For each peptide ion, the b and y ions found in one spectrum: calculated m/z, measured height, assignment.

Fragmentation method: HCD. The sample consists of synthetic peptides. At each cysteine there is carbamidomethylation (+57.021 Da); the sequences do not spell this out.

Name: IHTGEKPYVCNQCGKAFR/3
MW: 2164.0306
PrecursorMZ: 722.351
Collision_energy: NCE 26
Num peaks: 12
175.119 5 y1
251.150 36 b2
352.198 9 b3
578.341 6 y5
620.290 5 y10²⁺
714.340 5 b12²⁺
750.348 15 y12²⁺
814.395 8 y13²⁺
907.427 26 y15²⁺
957.951 100 y16²⁺
1140.504 6 y9
1499.688 9 y12

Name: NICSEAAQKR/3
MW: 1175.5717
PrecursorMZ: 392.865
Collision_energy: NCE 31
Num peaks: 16
175.119 50 y1
216.140 2 y3²⁺
228.134 11 b2
251.658 11 y4²⁺
287.177 30 y5²⁺
303.214 24 y2
351.698 10 y6²⁺
388.165 2 b3
395.214 49 y7²⁺
431.272 35 y3
475.230 73 y8²⁺
502.310 64 y4
573.347 100 y5
702.389 60 y6
789.421 54 y7
949.452 2 y8

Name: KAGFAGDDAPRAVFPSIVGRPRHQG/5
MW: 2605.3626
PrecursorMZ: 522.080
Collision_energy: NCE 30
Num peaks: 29
200.139 2 b2
204.098 2 y2
257.161 2 b3
341.157 3 y3
401.895 37 y11³⁺
404.220 16 y7²⁺
404.229 16 b4
450.918 2 y12³⁺
453.754 34 y8²⁺
475.266 8 b5
497.258 2 y4
510.297 30 y9²⁺
532.288 4 b6
543.770 4 b11²⁺
553.812 63 y10²⁺
579.289 21 b12²⁺
592.004 15 y16³⁺
602.339 100 y11²⁺
615.683 5 y17³⁺
628.823 74 b13²⁺
647.315 5 b7
654.026 10 y18³⁺
675.873 5 y12²⁺
692.368 6 y19³⁺
702.357 49 b14²⁺
711.375 18 y20³⁺
735.054 6 y21³⁺
762.342 8 b8
794.399 5 b16²⁺

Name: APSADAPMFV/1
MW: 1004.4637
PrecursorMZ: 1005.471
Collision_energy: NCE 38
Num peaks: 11
118.086 2 y1
169.097 53 b2
256.129 72 b3
265.155 80 y2
327.166 13 b4
396.195 30 y3
442.193 100 b5
493.248 32 y4
513.230 19 b6
564.285 5 y5
610.283 4 b7

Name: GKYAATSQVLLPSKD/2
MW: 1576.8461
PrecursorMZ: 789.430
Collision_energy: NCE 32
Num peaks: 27
134.045 5 y1
186.124 27 b2
262.140 18 y2
349.187 20 b3
404.203 1 b8²⁺
420.224 12 b4
446.225 100 y4
453.738 1 b9²⁺
491.261 8 b5
559.309 23 y5
592.309 4 b6
672.393 7 y6
679.341 2 b7
760.920 1 y14²⁺
771.461 3 y7
807.400 4 b8
899.520 2 y8
906.468 7 b9
986.552 6 y9
1019.552 10 b10
1087.599 10 y10
1132.636 15 b11
1158.636 10 y11
1229.674 9 y12
1229.689 9 b12
1316.721 1 b13
1392.737 6 y13

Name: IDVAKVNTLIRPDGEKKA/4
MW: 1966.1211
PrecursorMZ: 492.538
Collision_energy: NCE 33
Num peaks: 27
218.150 32 y2
229.118 28 b2
328.187 2 b3
346.245 15 y3
399.224 1 b4
450.749 3 y8²⁺
507.291 11 y9²⁺
523.642 34 y14³⁺
532.309 21 y5
547.321 39 y15³⁺
563.833 8 y10²⁺
580.344 40 y16³⁺
584.000 2 b16³⁺
614.356 11 y11²⁺
618.686 100 y17³⁺
671.378 35 y12²⁺
720.912 47 y13²⁺
740.430 8 b7
744.389 9 y7
784.960 22 y14²⁺
811.449 6 b15²⁺
820.478 22 y15²⁺
841.478 2 b8
900.490 2 y8
1013.574 3 y9
1126.658 2 y10
1341.749 1 y12